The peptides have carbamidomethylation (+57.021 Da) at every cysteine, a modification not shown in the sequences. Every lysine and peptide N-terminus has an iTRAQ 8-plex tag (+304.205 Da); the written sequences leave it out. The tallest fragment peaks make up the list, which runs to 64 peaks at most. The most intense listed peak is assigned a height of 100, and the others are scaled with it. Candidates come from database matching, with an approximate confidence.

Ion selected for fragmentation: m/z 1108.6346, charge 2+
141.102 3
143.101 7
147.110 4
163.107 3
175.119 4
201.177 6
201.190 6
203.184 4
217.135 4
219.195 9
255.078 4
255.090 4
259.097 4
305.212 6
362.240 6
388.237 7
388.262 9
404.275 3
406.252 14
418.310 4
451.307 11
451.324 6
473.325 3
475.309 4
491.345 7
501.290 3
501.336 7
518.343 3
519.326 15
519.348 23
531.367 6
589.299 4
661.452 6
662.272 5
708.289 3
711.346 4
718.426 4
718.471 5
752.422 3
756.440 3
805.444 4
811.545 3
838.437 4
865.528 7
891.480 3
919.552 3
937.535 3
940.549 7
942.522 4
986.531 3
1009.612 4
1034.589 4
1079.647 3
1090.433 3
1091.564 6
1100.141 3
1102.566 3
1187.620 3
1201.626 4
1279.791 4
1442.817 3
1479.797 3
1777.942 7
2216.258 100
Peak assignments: cleaved tag = 305.212 | b1 = 406.252 | y1 = 451.324 | a2 = 491.345 | b2-18 = 501.336 | b2 = 519.348 | internal PGTYGL = 589.299 | y3 = 661.452 | y4 = 718.471 | y5 = 865.528 | b6 = 937.535 | precursor-17^2 = 1100.141 | y9 = 1279.791 | y10 = 1442.817
Suggested sequence: TIPGTYGLPFFGPIK (confidence 0.99)
PTMs: only the fixed ones
Chemical formula: C94[13C]14H166N22[15N]2O25
Precursor error: -14.4 ppm
Explained intensity: 23%
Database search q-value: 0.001
From protein: Allene oxide synthase (Ahy_B10g106448, A0A444XAV7)
Neutral mass: 2215.255 Da

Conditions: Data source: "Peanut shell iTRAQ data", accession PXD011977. The sample was obtained from Arachis hypogaea. Sample details: run type: fraction series; material: shell; extract: high-pH reversed-phase peptide fraction; itraq channels: mixed treatment conditions. The peptides result from digestion with trypsin. Data acquired on TripleTOF 5600.